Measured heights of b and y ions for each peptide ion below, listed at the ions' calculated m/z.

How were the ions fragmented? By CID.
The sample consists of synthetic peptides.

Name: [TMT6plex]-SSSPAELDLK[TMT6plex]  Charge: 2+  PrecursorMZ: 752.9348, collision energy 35
    317.202:7 b1
    376.276:25 y1
    404.234:7 b2
    489.360:99 y2
    491.266:21 b3
    588.319:2 b4
    594.837:1 y9²⁺
    604.387:11 y3
    659.356:20 b5
    717.471:20 y4
    788.399:22 b6
    846.513:6 y5
    901.483:10 b7
    917.551:4 y6
    1014.603:31 y7
    1016.510:100 b8
    1101.635:7 y8
    1129.594:10 b9
    1188.667:9 y9

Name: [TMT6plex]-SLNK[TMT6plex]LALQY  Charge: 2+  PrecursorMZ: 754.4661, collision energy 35
    310.140:1 y2
    317.202:3 b1
    430.286:2 b2
    451.297:13 b4²⁺
    494.261:7 y4
    507.839:26 b5²⁺
    543.358:69 b6²⁺
    599.900:71 b7²⁺
    663.929:100 b8²⁺
    901.587:4 b4
    964.603:3 y6
    1014.671:6 b5
    1078.646:5 y7
    1085.708:10 b6
    1191.730:3 y8
    1198.792:11 b7

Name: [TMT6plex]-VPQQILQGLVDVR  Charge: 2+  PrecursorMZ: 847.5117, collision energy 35
    274.187:28 y2
    329.239:28 b1
    389.214:3 y3
    488.283:1 y4
    554.350:1 b3
    658.388:8 y6
    682.409:4 b4
    683.396:14 y12²⁺
    786.447:4 y7
    795.493:6 b5
    899.531:9 y8
    908.577:5 b6
    1012.615:5 y9
    1036.635:5 b7
    1093.657:4 b8
    1140.674:5 y10
    1206.741:3 b9
    1268.732:1 y11
    1305.809:5 b10
    1365.785:100 y12
    1420.836:60 b11
    1519.905:4 b12

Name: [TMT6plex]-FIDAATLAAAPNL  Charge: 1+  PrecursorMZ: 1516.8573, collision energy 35
    490.323:1 b2
    605.350:14 b3
    676.387:6 b4
    747.424:12 b5
    848.472:15 b6
    961.556:25 b7
    1032.593:50 b8
    1103.630:69 b9
    1174.667:100 b10
    1271.720:1 b11
    1385.763:6 b12

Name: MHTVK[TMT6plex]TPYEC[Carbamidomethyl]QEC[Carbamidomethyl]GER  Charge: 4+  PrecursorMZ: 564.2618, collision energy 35
    175.119:4 y1
    261.110:8 y4²⁺
    269.107:4 b2
    304.162:4 y2
    325.632:4 y5²⁺
    342.199:2 b7³⁺
    361.183:25 y3
    370.154:2 b3
    389.661:12 y6²⁺
    396.553:4 b8³⁺
    413.744:6 b5²⁺
    439.567:27 b9³⁺
    464.268:29 b6²⁺
    469.223:2 b4
    469.676:24 y7²⁺
    492.911:53 b10³⁺
    512.794:8 b7²⁺
    521.214:73 y4
    534.198:14 y8²⁺
    535.597:100 b11³⁺
    578.611:43 b12³⁺
    594.326:39 b8²⁺
    595.941:2 y12³⁺
    615.729:2 y9²⁺
    628.964:4 y13³⁺
    631.955:16 b13³⁺
    650.256:65 y5
    650.962:24 b14³⁺
    658.847:73 b9²⁺
    662.647:6 y14³⁺
    664.256:27 y10²⁺
    693.976:14 b15³⁺
    708.333:6 y15³⁺
    714.780:6 y11²⁺
    738.862:27 b10²⁺
    778.315:20 y6
    802.892:20 b11²⁺
    867.413:10 b12²⁺
    938.345:8 y7

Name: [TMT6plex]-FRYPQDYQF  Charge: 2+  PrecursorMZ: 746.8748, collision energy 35
    377.239:1 b1
    461.261:3 b5²⁺
    518.774:100 b6²⁺
    533.340:6 b2
    600.306:10 b7²⁺
    664.335:43 b8²⁺
    696.403:3 b3
    797.346:3 y6
    921.514:2 b5
    960.410:2 y7
    1036.541:7 b6
    1116.511:1 y8
    1199.605:5 b7

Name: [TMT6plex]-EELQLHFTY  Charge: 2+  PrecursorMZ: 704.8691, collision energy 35
    359.213:1 b1
    430.197:2 y3
    488.255:4 b2
    490.274:100 b6²⁺
    563.808:55 b7²⁺
    567.256:8 y4
    601.339:5 b3
    614.332:78 b8²⁺
    680.340:3 y5
    729.398:25 b4
    842.482:66 b5
    921.483:1 y7
    979.541:17 b6